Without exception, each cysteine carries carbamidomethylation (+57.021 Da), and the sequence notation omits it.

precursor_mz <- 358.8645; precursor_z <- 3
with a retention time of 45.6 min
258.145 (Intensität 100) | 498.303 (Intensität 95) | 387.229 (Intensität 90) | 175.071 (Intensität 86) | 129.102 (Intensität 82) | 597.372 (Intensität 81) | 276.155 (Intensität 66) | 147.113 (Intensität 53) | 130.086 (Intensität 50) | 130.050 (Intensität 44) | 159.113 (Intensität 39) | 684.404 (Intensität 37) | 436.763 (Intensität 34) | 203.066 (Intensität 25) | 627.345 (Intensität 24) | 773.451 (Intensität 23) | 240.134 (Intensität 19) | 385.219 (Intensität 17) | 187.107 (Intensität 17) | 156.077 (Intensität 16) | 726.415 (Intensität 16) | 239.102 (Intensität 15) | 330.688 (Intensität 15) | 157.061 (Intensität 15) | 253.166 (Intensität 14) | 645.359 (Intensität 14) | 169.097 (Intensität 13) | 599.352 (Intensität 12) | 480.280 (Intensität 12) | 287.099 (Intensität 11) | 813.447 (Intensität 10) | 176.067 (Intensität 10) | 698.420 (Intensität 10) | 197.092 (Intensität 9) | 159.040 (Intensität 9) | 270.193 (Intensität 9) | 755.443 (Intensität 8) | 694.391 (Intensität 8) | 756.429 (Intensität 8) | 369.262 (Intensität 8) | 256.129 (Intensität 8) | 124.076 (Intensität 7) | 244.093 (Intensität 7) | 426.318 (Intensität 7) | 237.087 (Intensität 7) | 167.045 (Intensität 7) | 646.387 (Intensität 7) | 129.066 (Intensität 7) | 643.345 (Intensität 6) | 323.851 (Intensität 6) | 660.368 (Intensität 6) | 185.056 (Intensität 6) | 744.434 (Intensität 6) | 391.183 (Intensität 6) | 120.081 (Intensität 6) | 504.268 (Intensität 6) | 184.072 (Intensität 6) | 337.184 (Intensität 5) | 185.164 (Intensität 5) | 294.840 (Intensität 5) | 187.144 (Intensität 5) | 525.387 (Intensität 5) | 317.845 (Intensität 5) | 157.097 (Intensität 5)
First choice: DSVLRLDEK
Probability correct: 99%
PTMs: none
Elemental formula: C45H79N13O17
Monoisotopic mass: 1073.5717 Da
Precursor mass error: -0.0 ppm
Bonds covered: 8 of 8
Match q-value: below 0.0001
Protein: Talin-1 isoform X1 (LOC113499982, A0A7E5W6Y1)
Protein's organism: Trichoplusia ni
Measured neutral mass: 1073.572 Da
Residues the ladder does not order: none
Assigned peaks:
* 129.102 = y1-H2O
* 130.086 = y1-NH3
* 147.113 = y1
* 159.113 = internal SV-CO
* 169.097 = internal SV-H2O
* 175.071 = a2
* 185.056 = b2-H2O
* 187.107 = internal SV
* 203.066 = b2
* 258.145 = y2-H2O
* 270.193 = internal LR
* 276.155 = y2
* 330.688 = y5^2+
* 369.262 = internal VLR
* 385.219 = internal RLD
* 387.229 = y6^2+
* 391.183 = y3
* 436.763 = y7^2+
* 480.280 = y8^2+
* 498.303 = internal LRLD
* 504.268 = y4
* 643.345 = y5-NH3
* 660.368 = y5
* 684.404 = b6
* 755.443 = y6-H2O
* 756.429 = y6-NH3
* 773.451 = y6

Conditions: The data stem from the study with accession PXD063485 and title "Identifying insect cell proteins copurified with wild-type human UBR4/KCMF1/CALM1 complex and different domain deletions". Biological source: Trichoplusia ni. Recorded for this sample: strain: High Five cells; material: purified recombinant human UBR4/KCMF1/CALM1 complex with copurified insect proteins; extract: HisTrap affinity and size-exclusion purification. Digestion was done with trypsin. These are HCD spectra acquired on Orbitrap Exploris 480.